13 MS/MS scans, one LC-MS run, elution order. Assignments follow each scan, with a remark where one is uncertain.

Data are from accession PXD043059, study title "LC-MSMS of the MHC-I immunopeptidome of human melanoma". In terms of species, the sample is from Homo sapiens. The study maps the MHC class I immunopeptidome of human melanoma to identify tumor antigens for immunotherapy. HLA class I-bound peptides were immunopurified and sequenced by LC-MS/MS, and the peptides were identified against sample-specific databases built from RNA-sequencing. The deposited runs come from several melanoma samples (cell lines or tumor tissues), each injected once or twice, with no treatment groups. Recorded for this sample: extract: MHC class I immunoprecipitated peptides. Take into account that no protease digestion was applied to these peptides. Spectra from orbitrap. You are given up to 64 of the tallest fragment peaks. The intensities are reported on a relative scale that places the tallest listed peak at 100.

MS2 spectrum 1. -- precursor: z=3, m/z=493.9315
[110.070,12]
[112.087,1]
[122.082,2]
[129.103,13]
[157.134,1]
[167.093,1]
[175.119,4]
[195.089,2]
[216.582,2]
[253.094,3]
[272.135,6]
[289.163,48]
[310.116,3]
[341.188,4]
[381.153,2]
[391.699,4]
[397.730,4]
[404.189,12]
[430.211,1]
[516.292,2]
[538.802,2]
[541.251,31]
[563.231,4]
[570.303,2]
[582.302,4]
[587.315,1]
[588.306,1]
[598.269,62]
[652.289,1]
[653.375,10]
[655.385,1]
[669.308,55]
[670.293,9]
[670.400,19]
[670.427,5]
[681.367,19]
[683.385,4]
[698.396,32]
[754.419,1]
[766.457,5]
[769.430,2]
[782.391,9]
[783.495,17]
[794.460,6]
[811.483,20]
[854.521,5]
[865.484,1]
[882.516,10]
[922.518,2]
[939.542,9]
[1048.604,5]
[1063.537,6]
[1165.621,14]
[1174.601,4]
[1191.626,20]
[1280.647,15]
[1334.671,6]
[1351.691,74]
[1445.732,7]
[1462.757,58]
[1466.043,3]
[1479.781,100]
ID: KADRAGVLAGHDNR
Reliability: high
Peak assignments:
- parent, 1479.781
- y_13, 1351.691
- y_5, 598.269
- y_6, 669.308
- y_2, 289.163
- b_7, 698.396
- y_4, 541.251
- b_8, 811.483
- b_12, 1191.626
- a_7, 670.400
- b_7-NH3, 681.367
- y_12, 1280.647
- y_11, 1165.621
- immonium H, 110.070
- y_3, 404.189
- b_9, 882.516
- y_7, 782.391
- b_10, 939.542
- y_2-NH3, 272.135
- b_8-NH3, 794.460
- a_9, 854.521
- b_8-NH3++, 397.730
- b_12-NH3, 1174.601
- y_1, 175.119
- y_7++, 391.699
- b_6-NH3, 582.302
- b_7-NH3++, 341.188
- internal HD, 253.094
- internal GHD, 310.116
- internal AGHD, 381.153
- internal GH, 195.089
- b_10-NH3, 922.518
- b_11++, 538.802
- immonium R-NH3, 112.087
- b_9-NH3, 865.484
- internal GH-CO, 167.093
- b_12-H2O++, 587.315

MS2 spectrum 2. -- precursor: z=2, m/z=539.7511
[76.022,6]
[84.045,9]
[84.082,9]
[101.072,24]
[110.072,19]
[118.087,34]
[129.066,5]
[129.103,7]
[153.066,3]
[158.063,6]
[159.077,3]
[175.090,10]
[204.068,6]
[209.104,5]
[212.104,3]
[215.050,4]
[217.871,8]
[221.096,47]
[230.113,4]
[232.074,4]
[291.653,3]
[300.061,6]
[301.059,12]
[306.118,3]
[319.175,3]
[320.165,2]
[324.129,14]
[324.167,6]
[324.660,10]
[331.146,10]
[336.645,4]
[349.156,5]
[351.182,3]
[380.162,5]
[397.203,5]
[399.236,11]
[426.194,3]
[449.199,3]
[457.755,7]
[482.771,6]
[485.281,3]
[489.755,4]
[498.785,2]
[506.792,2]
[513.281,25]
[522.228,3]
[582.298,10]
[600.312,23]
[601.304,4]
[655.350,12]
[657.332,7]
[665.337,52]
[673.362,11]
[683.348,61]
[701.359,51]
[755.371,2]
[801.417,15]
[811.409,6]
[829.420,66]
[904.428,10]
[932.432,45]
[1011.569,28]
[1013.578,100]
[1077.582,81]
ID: none found

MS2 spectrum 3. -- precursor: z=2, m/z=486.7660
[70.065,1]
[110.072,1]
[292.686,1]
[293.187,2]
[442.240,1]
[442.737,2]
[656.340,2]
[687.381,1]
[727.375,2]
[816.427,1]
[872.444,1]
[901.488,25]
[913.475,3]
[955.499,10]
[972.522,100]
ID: REAELGARA
Reliability: medium
Runners-up: RELEQARA (very low)
Peak assignments (top candidate):
- parent, 972.522
- b_7, 727.375
- b_6, 656.340
- b_8++, 442.240
- y_7, 687.381
- y_8, 816.427

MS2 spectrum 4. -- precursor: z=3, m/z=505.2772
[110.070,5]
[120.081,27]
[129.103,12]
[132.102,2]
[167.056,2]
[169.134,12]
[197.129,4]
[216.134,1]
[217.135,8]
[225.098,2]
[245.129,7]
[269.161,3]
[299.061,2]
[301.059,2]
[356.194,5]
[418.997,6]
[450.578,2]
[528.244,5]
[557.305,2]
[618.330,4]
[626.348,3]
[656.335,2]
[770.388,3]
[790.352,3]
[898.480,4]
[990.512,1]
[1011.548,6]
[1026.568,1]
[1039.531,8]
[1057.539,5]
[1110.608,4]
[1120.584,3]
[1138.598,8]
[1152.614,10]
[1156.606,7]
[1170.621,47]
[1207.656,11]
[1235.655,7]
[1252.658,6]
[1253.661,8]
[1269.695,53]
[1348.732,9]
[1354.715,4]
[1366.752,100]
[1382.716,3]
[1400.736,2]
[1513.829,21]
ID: FPVGSKKNKGDSHL
Reliability: high
Peak assignments:
- y_13, 1366.752
- y_12, 1269.695
- y_11, 1170.621
- immonium F, 120.081
- internal PV-CO, 169.134
- y_11-H2O, 1152.614
- y_13-H2O, 1348.732
- a_2, 217.135
- y_12-NH3 M+1, 1253.661
- b_2, 245.129
- y_12-NH3, 1252.658
- y_3, 356.194
- immonium H, 110.070
- y_5, 528.244
- internal PV, 197.129
- y_8, 898.480
- y_7, 770.388
- b_13, 1382.716
- y_2, 269.161
- y_12-H2O++, 626.348
- y_6, 656.335
- internal SH, 225.098
- y_1, 132.102
- y_10++, 557.305
- y_9, 1026.568
- internal SK, 216.134

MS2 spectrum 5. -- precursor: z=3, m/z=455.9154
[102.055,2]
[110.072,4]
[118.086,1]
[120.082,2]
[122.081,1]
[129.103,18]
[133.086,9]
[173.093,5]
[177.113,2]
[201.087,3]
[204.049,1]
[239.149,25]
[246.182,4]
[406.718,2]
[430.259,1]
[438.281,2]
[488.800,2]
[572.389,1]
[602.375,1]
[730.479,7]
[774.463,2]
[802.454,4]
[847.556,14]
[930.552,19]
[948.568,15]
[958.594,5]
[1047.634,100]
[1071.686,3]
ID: no peptide assigned

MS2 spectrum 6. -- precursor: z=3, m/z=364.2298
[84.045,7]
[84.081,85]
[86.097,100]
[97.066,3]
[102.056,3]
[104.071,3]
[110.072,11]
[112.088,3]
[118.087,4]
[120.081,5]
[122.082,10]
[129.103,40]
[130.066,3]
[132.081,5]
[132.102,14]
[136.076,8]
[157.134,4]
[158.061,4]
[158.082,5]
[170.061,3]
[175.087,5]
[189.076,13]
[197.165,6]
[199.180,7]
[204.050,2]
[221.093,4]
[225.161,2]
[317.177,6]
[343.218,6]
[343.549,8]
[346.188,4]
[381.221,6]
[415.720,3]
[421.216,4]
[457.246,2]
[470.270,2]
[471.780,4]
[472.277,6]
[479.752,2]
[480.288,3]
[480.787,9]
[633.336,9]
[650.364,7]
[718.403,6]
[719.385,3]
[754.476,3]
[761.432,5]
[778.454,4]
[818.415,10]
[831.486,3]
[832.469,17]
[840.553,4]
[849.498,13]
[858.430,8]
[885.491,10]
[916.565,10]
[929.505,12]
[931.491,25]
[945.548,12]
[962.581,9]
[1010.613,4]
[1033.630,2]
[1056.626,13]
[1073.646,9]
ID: KLAKYRAQL
Reliability: high
Peak assignments:
- immonium L/I, 86.097
- immonium K-NH3, 84.081
- y_7-NH3, 832.469
- y_1, 132.102
- y_7, 849.498
- y_8-NH3, 945.548
- y_8, 962.581
- y_5-NH3, 633.336
- immonium Y, 136.076
- y_5, 650.364
- immonium Q-NH3, 84.045
- y_6-NH3++, 381.221
- y_6-NH3, 761.432
- b_8-NH3++, 471.780
- y_6, 778.454
- immonium R-NH3, 112.088
- y_4-NH3, 470.270
- b_2-NH3, 225.161

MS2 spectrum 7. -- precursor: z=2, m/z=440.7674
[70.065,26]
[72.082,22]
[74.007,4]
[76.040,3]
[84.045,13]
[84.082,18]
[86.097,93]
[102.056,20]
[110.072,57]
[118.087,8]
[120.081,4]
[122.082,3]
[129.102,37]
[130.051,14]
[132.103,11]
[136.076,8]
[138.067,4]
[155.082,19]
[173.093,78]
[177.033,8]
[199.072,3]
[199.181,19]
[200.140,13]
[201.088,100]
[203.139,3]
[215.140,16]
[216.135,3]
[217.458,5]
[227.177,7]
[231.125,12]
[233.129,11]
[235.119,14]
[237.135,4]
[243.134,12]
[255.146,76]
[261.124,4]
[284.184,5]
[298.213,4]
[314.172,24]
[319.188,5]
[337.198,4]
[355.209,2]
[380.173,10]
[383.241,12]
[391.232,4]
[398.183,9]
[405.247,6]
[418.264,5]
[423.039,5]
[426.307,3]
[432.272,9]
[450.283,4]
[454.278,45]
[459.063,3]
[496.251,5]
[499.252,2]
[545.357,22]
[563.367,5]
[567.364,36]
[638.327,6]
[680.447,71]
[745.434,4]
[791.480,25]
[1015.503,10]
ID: AELIAKHV
Reliability: high
Peak assignments:
- b_2, 201.088
- immonium L/I, 86.097
- a_2, 173.093
- y_2, 255.146
- y_6, 680.447
- immonium H, 110.072
- y_4, 454.278
- y_5, 567.364
- y_7-H2O, 791.480
- b_3, 314.172
- immonium V, 72.082
- immonium E, 102.056
- internal LI-CO, 199.181
- immonium K-NH3, 84.082
- internal EL-CO, 215.140
- internal AK, 200.140
- immonium E-H2O, 84.045
- y_3, 383.241
- internal EL, 243.134
- y_1, 118.087
- internal LI, 227.177
- y_7++, 405.247
- y_5++, 284.184
- internal AKH, 337.198
- internal LIA, 298.213
- internal IAKH, 450.283
- b_7-H2O, 745.434
- y_2-H2O, 237.135
- internal LIAK, 426.307

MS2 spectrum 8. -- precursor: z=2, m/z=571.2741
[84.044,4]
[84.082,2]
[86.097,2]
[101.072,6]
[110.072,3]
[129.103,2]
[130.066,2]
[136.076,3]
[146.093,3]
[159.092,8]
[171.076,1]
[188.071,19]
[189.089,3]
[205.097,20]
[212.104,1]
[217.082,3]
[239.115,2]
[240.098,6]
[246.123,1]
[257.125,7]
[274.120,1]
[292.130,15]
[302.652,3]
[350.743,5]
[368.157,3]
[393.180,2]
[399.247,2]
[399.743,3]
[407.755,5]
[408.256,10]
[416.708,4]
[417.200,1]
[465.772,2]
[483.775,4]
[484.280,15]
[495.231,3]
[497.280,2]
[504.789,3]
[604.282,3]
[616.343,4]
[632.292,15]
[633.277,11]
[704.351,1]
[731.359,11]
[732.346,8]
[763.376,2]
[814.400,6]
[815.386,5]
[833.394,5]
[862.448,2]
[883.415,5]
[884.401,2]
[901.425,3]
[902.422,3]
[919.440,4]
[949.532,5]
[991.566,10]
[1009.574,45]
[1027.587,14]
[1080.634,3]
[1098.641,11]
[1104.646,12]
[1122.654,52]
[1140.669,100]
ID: QQQQHVTSW
Reliability: fairly high
Peak assignments:
- y_1, 205.097
- b_5-H2O, 632.292
- y_2, 292.130
- b_6-H2O, 731.359
- b_5-NH3, 633.277
- immonium W, 159.092
- b_6-NH3, 732.346
- b_2, 257.125
- b_2-NH3, 240.098
- a_1, 101.072
- b_7-NH3, 833.394
- b_7-H2O++, 416.708
- immonium Q-NH3, 84.044
- b_8-H2O, 919.440
- b_3-NH3, 368.157
- b_4-H2O, 495.231
- immonium H, 110.072
- b_2-H2O, 239.115
- y_3, 393.180
- y_2-H2O, 274.120
- b_7-NH3++, 417.200

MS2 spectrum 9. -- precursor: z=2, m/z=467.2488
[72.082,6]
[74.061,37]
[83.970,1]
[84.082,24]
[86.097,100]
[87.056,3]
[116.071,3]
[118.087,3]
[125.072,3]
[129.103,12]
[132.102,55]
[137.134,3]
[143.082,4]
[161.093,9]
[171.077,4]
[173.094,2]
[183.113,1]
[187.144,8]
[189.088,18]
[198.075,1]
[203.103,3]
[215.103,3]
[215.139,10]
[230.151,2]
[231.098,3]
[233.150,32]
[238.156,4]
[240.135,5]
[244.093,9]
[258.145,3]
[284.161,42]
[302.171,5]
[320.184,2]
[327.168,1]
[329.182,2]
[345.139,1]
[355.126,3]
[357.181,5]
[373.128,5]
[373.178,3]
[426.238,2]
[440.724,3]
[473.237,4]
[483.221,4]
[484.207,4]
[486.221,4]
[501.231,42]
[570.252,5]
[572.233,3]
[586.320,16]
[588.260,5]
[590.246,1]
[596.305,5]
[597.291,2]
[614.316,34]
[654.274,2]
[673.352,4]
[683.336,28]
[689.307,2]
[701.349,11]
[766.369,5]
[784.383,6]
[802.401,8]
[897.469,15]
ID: KEDGAISTI
Reliability: medium
Runners-up: KEAGDLSTL (very low)
Peak assignments (top candidate):
- immonium L/I, 86.097
- y_1, 132.102
- b_5, 501.231
- immonium T, 74.061
- b_6, 614.316
- y_2, 233.150
- b_7-H2O, 683.336
- immonium K-NH3, 84.082
- internal ST, 189.088
- a_6, 586.320
- b_7, 701.349
- y_2-H2O, 215.139
- internal DGA, 244.093
- internal ST-CO, 161.093
- b_8, 802.401
- b_8-H2O, 784.383
- b_6-H2O, 596.305
- internal DGAI, 357.181
- b_2-H2O, 240.135
- y_3-H2O, 302.171
- b_5-H2O, 483.221
- internal ST-H2O, 171.077
- b_5-NH3, 484.207
- a_7, 673.352
- a_5, 473.237
- b_2, 258.145
- y_3, 320.184
- b_6-NH3, 597.291
- a_2, 230.151
- internal GAIS, 329.182

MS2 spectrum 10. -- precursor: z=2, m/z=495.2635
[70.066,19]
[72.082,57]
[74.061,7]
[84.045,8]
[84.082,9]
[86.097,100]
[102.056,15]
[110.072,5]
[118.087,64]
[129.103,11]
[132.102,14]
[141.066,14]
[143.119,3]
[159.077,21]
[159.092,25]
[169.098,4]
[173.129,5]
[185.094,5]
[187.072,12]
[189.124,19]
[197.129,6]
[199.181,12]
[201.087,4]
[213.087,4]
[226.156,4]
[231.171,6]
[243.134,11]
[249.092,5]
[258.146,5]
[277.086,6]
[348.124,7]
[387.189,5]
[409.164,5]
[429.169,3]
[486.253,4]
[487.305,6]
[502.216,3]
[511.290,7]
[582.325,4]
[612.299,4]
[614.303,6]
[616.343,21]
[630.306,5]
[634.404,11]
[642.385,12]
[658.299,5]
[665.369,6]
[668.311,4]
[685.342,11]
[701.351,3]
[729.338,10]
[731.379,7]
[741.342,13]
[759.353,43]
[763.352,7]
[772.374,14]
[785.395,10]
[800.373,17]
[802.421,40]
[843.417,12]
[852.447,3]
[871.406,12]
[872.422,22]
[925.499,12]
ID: KEIDGSEIV
Reliability: fairly high
Peak assignments:
- immonium L/I, 86.097
- y_1, 118.087
- immonium V, 72.082
- b_7, 759.353
- b_8, 872.422
- immonium E, 102.056
- b_7-H2O, 741.342
- y_8-H2O, 843.417
- internal EI, 243.134
- immonium K-NH3, 84.082
- immonium E-H2O, 84.045
- y_2, 231.171
- b_6, 630.306
- b_2, 258.146
- internal GSEI, 387.189
- b_4, 486.253
- b_6-H2O, 612.299
Probable second peptide in the scan: GEWERAAAV (2+, m/z 494.75): b_2 187.072, y_2 189.124, y_6 616.343, b_5 658.299, b_7 800.373, y_7 802.421, b_8 871.406

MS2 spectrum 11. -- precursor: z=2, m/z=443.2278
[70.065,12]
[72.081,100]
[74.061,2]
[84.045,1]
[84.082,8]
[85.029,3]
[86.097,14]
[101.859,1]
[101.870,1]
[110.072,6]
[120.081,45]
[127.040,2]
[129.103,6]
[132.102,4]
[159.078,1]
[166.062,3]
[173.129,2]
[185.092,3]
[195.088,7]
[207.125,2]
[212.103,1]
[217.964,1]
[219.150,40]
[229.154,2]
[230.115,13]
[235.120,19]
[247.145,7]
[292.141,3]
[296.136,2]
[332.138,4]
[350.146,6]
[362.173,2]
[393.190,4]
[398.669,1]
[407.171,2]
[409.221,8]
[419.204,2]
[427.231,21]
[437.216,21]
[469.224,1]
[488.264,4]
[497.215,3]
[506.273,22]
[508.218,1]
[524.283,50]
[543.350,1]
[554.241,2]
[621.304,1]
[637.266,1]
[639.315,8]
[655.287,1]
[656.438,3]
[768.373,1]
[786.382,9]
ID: VFDPHGTL
Reliability: fairly high
Peak assignments:
- immonium V, 72.081
- y_5, 524.283
- immonium F, 120.081
- a_2, 219.150
- y_5-H2O, 506.273
- y_4, 427.231
- internal PH, 235.120
- immonium L/I, 86.097
- immonium P, 70.065
- y_7, 786.382
- y_6, 639.315
- y_4-H2O, 409.221
- b_2, 247.145
- internal HG, 195.088
- internal DPH, 350.146
- immonium H, 110.072
- internal PHGT, 393.190
- y_1, 132.102
- internal FDPH, 497.215
- internal PHG, 292.141
- internal PH-CO, 207.125
- internal DPHG, 407.171
- internal HGT, 296.136
- b_3, 362.173
- immonium T, 74.061
- internal GT, 159.078
- y_7-H2O, 768.373
- y_6-H2O, 621.304

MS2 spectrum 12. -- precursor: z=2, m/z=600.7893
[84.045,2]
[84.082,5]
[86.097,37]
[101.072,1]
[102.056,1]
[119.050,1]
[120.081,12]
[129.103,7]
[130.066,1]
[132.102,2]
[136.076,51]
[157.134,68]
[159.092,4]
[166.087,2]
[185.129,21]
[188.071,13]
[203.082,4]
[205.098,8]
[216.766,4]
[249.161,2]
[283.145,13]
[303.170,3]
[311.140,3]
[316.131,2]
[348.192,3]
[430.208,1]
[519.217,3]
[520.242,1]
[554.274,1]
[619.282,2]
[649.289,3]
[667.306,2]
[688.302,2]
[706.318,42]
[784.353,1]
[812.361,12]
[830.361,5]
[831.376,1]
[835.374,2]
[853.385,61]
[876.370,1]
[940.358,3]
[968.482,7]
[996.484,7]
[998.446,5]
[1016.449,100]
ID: AIYFSREEW
Reliability: fairly high
Peak assignments:
- y_7, 1016.449
- a_2, 157.134
- y_6, 853.385
- immonium Y, 136.076
- y_5, 706.318
- immonium L/I, 86.097
- b_2, 185.129
- internal YF-CO, 283.145
- immonium F, 120.081
- y_1, 205.098
- b_8, 996.484
- a_8, 968.482
- y_7-H2O, 998.446
- immonium W, 159.092
- b_3, 348.192
- internal YF, 311.140
- y_4, 619.282
- y_6-H2O, 835.374
- immonium E-H2O, 84.045
- y_2-H2O, 316.131
- y_5-H2O, 688.302
- internal YFSR, 554.274
- immonium E, 102.056

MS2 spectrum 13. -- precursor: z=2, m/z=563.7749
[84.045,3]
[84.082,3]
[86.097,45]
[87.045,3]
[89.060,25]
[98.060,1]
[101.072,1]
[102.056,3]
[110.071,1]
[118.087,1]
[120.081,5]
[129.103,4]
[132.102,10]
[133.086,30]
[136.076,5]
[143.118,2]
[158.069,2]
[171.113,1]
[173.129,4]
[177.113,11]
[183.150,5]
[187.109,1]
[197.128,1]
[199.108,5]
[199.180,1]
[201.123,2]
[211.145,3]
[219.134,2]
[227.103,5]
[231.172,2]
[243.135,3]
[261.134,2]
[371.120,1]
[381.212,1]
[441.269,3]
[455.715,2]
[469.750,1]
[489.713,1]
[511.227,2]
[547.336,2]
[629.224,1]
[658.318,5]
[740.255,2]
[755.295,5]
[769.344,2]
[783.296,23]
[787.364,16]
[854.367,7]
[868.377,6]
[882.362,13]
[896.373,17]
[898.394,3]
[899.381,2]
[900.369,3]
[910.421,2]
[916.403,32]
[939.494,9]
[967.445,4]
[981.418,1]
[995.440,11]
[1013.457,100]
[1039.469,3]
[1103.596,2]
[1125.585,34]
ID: no peptide assigned